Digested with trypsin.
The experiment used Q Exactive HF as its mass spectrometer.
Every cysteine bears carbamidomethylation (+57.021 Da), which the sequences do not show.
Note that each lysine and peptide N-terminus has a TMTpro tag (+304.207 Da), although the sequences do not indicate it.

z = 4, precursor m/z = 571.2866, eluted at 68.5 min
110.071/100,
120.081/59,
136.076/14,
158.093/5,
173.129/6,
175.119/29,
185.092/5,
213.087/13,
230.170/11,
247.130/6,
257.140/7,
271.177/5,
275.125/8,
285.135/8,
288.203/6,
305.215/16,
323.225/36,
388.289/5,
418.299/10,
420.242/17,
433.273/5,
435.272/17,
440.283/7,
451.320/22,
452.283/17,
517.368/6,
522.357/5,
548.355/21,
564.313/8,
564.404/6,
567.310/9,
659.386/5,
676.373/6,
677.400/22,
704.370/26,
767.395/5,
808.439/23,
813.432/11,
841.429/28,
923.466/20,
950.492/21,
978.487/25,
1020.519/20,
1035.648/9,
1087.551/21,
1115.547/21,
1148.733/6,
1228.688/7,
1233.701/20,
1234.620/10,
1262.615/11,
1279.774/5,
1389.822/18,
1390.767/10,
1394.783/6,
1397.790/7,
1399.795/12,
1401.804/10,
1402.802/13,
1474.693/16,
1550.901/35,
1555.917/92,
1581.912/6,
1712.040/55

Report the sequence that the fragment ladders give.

The neutral mass is 2281.117 Da for the 4+ precursor at m/z 571.2866.

The y-ion series, read from the C-terminus, with a start of 19.018 (water plus a proton):
y1 175.119: +156.101 = R
y2 288.203: +113.084 = L/I
y3 435.272: +147.069 = F
y4 548.355: +113.083 = L/I
y5 677.400: +129.045 = E
y6 808.439: +131.039 = M
y7 923.466: +115.027 = D
y8 1020.519: +97.053 = P
MH+ exceeds the last y ion by 1261.61, corresponding to a stretch of undetermined residues

From a start of one proton (1.007), the b ions read from the N-terminal end:
b1 420.242: +419.235 = D with the terminal +304.21
b2 567.310: +147.068 = F
b3 704.370: +137.060 = H
b4 841.429: +137.059 = H
b5 978.487: +137.058 = H
b6 1115.547: +137.060 = H
b7 1262.615: +147.068 = F
b9 1474.693: +212.078 = perhaps D + P (order unknown)

Assigned peptide DFHHHHFPDMEIFLR, theoretical mass 2281.118 Da. Note that the steps do not separate L from I.

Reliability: confident, 99%
Peak identities: imm. H 110.071 | imm. F 120.081 | y1-NH3 158.093 | y1 175.119 | int PD-CO 185.092 | int PD 213.087 | int HH-CO 247.130 | int FH-CO 257.140 | y2-NH3 271.177 | int HH 275.125 | int FH 285.135 | y2 288.203 | whole tag 305.215 | b1 420.242 | y3 435.272 | y4 548.355 | b2 567.310 | y5-H2O 659.386 | a3 676.373 | y5 677.400 | b3 704.370 | y6 808.439 | a4 813.432 | b4 841.429 | y7 923.466 | a5 950.492 | b5 978.487 | y8 1020.519 | a6 1087.551 | b6 1115.547 | a7 1234.620 | b7 1262.615 | b9 1474.693